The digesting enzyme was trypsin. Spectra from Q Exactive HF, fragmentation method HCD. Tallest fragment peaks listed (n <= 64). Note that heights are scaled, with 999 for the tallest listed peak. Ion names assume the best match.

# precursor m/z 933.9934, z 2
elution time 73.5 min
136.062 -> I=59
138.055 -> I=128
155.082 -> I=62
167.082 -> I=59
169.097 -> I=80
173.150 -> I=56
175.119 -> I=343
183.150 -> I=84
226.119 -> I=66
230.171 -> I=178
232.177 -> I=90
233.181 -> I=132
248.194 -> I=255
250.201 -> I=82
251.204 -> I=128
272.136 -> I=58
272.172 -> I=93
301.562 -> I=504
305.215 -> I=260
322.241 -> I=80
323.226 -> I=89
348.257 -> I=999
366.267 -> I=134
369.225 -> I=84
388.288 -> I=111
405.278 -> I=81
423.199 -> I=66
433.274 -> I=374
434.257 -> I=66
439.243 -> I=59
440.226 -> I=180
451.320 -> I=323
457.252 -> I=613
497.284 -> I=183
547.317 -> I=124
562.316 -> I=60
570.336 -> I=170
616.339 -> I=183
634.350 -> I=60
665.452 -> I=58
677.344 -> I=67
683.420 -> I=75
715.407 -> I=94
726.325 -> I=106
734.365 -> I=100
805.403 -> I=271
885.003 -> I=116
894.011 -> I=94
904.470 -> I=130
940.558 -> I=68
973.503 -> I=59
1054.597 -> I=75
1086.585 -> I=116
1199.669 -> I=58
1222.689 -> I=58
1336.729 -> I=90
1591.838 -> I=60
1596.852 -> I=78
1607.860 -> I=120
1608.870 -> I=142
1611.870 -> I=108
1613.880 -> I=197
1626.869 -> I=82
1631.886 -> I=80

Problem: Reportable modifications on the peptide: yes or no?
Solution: Yes (a TMTpro tag on the N-terminus and phosphorylation on S3).

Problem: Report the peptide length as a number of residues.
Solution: Residues: 14.

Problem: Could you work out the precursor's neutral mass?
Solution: 1865.972 Da. Working: subtract the proton mass 1.00728 from the m/z, then multiply by 2.

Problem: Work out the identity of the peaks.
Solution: 175.12 (y1 +R); 457.25 (y4 +PAN); 570.34 (y5 +L); 683.42 (y6 +L); 940.56 (y9 +SGI); 1054.60 (y10 +N); 433.27 (b1 +(tmtpro)-Q); 547.32 (b2 +N); 272.14 (y2-NH3); 439.24 (y4-H2O); 440.23 (y4-NH3); 1222.69 (y12-H3PO4); 1336.73 (y13-H3PO4); 616.34 (b3-H3PO4); 715.41 (b4-H3PO4); 973.50 (b7-H3PO4); 1086.59 (b8-H3PO4); 1199.67 (b9-H3PO4); 405.28 (a1); 885.00 (prec-H3PO4²⁺); 305.22 (tag ion)

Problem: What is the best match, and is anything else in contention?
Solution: (tmtpro)-QNS(ph)VNSGILLPANR
P(correct): 98%

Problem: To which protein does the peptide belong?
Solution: PH domain leucine-rich repeat-containing protein phosphatase 2 (Phlpp2, Q8BXA7), residues 1205 to 1218.

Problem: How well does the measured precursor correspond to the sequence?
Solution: We calculate m/z 933.9915, so the error is +2.0 ppm.